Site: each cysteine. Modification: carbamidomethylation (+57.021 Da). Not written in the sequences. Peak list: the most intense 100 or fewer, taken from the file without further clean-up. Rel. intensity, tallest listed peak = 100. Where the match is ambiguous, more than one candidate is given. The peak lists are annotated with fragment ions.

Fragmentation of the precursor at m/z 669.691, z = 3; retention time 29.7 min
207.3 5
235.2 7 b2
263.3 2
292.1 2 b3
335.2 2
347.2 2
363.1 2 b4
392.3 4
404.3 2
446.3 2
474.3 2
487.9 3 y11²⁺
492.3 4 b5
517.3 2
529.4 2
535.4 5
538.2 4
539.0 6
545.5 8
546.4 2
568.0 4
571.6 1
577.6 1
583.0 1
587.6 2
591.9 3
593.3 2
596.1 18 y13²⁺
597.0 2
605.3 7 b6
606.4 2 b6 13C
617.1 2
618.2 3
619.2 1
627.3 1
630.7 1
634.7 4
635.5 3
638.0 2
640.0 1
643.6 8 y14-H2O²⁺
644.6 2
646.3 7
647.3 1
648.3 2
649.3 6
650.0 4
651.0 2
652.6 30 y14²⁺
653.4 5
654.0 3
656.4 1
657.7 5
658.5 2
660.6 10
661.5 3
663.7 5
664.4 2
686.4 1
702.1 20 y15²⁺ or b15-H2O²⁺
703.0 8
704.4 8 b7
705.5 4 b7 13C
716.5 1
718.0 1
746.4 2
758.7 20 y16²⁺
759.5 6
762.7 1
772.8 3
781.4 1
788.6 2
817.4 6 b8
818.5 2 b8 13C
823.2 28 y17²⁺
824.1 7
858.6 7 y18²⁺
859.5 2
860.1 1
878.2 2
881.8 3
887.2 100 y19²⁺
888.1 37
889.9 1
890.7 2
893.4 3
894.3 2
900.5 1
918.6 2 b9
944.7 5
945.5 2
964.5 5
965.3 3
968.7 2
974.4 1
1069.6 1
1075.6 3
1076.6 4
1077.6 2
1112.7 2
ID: AYGAELVLTDGAAGMKGAIAK [99%]
Modifications: none; Elemental formula: C88H147N23O28S; Intensity explained: 51%; Cleavages seen: 9 of 20; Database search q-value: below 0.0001; Observed mass: 2006.051 Da; Residues the ladder does not order: A1-Y2, G11-K21

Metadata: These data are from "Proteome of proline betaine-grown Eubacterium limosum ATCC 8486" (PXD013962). In terms of species, the sample is from Eubacterium limosum. Conditions of this sample: strain: ATCC 8486; material: cells; medium: defined medium with 50 mM proline betaine; treatment: growth substrate proline betaine. Cleavage enzyme: trypsin. MS instrument: Orbitrap Fusion. Expect fragment mass errors of up to 0.5 m/z.